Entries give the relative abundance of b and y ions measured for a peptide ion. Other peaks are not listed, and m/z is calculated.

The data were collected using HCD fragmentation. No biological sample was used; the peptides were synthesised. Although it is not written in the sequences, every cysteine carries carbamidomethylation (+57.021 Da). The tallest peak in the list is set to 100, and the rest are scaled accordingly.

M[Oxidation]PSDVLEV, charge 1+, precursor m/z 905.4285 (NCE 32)
<peaks>
245.0954: 58 b2
332.1275: 14 b3
360.2129: 8 y3
447.1544: 86 b4
546.2228: 100 b5
659.3069: 26 b6
788.3495: 20 b7
</peaks>

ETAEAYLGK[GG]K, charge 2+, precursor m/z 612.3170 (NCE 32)
<peaks>
147.1128: 14 y1
231.0975: 16 b2
302.1347: 14 b3
389.2507: 26 y2
446.2722: 88 y3
497.2718: 3 y8^2+
502.2144: 5 b5
547.7957: 5 y9^2+
559.3562: 79 y4
722.4196: 100 y5
793.4567: 98 y6
922.4993: 41 y7
993.5364: 57 y8
1094.5841: 4 y9
</peaks>

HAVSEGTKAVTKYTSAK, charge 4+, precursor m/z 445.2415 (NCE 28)
<peaks>
147.1128: 58 y1
209.1033: 33 b2
218.1499: 17 y2
285.1501: 17 y5^2+
305.1819: 25 y3
308.1717: 17 b3
406.2296: 58 y4
418.9066: 42 y12^3+
449.2556: 17 y8^2+
458.2455: 17 b13^3+
484.7742: 17 y9^2+
490.7616: 17 b10^2+
490.9315: 17 y14^3+
523.9543: 8 y15^3+
524.2463: 17 b5
541.2855: 17 b11^2+
544.6178: 17 b16^3+
548.8217: 8 y10^2+
569.2930: 100 y5
605.3329: 17 b12^2+
627.8563: 17 y12^2+
682.3155: 8 b7
735.8936: 25 y14^2+
</peaks>

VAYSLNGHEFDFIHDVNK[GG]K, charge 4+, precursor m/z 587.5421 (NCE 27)
<peaks>
147.1128: 2 y1
171.1128: 25 b2
334.1761: 1 b3
389.2507: 1 y2
427.7276: 18 y6^2+
484.2696: 2 y7^2+
503.2936: 3 y3
557.8038: 9 y8^2+
567.2778: 2 y13^3+
602.3621: 5 y4
605.2921: 6 y14^3+
642.9868: 16 y15^3+
671.9974: 41 y16^3+
688.8515: 4 y10^2+
717.3890: 15 y5
726.3519: 100 y17^3+
750.0309: 51 y18^3+
753.3728: 4 y11^2+
821.9023: 6 y12^2+
850.4130: 10 y13^2+
854.4479: 11 y6
907.4344: 14 y14^2+
963.9765: 5 y15^2+
967.5320: 1 y7
1007.4925: 7 y16^2+
</peaks>

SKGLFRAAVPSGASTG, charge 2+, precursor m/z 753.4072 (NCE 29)
<peaks>
177.0870: 12 y2
216.1343: 7 b2
264.1190: 6 y3
386.2398: 1 b4
392.1776: 2 y5
465.7796: 4 b9^2+
479.2096: 2 y6
514.3060: 5 b10^2+
557.8220: 3 b11^2+
576.2624: 65 y7
586.3328: 10 b12^2+
621.8513: 30 b13^2+
665.3673: 21 b14^2+
675.3308: 5 y8
689.4093: 2 b6
715.8912: 9 b15^2+
760.4464: 2 b7
831.4835: 12 b8
930.5519: 100 b9
973.5061: 3 y11
1114.6367: 7 b11
1120.5746: 5 y12
1171.6582: 7 b12
1233.6586: 1 y13
1242.6953: 16 b13
1290.6801: 13 y14
1329.7274: 5 b14
</peaks>

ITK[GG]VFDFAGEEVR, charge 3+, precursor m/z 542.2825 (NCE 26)
<peaks>
175.1190: 3 y1
215.1390: 7 b2
274.1874: 6 y2
295.1506: 3 y5^2+
330.6692: 7 y6^2+
403.2299: 11 y3
404.2034: 5 y7^2+
409.7240: 5 b6^2+
457.2769: 2 b3
483.2582: 6 b7^2+
518.7767: 3 b8^2+
532.2725: 10 y4
535.2511: 1 y9^2+
556.3453: 5 b4
589.2940: 100 y5
660.3311: 41 y6
703.4138: 3 b5
705.8542: 14 y11^2+
756.3781: 12 y12^2+
807.3995: 10 y7
818.4407: 18 b6
922.4265: 5 y8
965.5091: 12 b7
1036.5463: 1 b8
1069.4949: 4 y9
1168.5634: 1 y10
</peaks>

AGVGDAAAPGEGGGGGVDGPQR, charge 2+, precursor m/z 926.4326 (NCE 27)
<peaks>
175.1190: 1 y1
285.1557: 2 b4
400.1827: 5 b5
457.2518: 18 y4
471.2198: 5 b6
542.2569: 11 b7
543.2521: 2 y12^2+
572.2787: 3 y5
613.2940: 25 b8
620.2892: 12 y14^2+
655.8078: 6 y15^2+
842.4115: 2 y9
896.4108: 2 b11
899.4330: 2 y10
956.4544: 9 y11
1085.4971: 2 y12
1142.5184: 4 y13
1239.5713: 100 y14
1310.6084: 18 y15
1381.6455: 9 y16
1395.6135: 1 b18
1452.6826: 3 y17
</peaks>

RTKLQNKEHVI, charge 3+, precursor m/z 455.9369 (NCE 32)
<peaks>
132.1019: 8 y1
231.1703: 17 y2
249.1396: 6 y4^2+
250.1712: 6 b4^2+
258.1561: 4 b2
368.2292: 6 y3
386.2510: 12 b3
435.2694: 5 b7^2+
490.7798: 19 y8^2+
497.2718: 18 y4
499.3351: 8 b4
499.7907: 7 b8^2+
554.8273: 32 y9^2+
568.3202: 100 b9^2+
617.8544: 17 b10^2+
625.3668: 6 y5
739.4097: 5 y6
741.4366: 4 b6
869.5316: 6 b7
980.5524: 4 y8
998.5742: 7 b8
</peaks>

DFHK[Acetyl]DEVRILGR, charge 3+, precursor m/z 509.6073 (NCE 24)
<peaks>
263.1026: 6 b2
307.7085: 2 y5^2+
357.2427: 74 y6^2+
400.1616: 21 b3
421.7640: 32 y7^2+
458.3085: 2 y4
479.2774: 26 y8^2+
535.2567: 4 b8^2+
564.3302: 100 y9^2+
570.2671: 8 b4
591.7988: 2 b9^2+
632.8597: 83 y10^2+
676.8515: 2 b11^2+
685.2940: 9 b5
814.3366: 21 b6
</peaks>

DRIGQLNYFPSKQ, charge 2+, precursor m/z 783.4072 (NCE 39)
<peaks>
147.0764: 38 y1
272.1353: 17 b2
275.1714: 66 y2
342.1954: 4 b6^2+
362.2034: 21 y3
385.2194: 9 b3
399.2169: 6 b7^2+
442.2408: 19 b4
459.2562: 64 y4
480.7485: 19 b8^2+
570.2994: 38 b5
606.3246: 9 y5
683.3835: 25 b6
797.4265: 100 b7
960.4897: 68 b8
1107.5582: 53 b9
1291.6429: 6 b11
1419.7379: 4 b12
</peaks>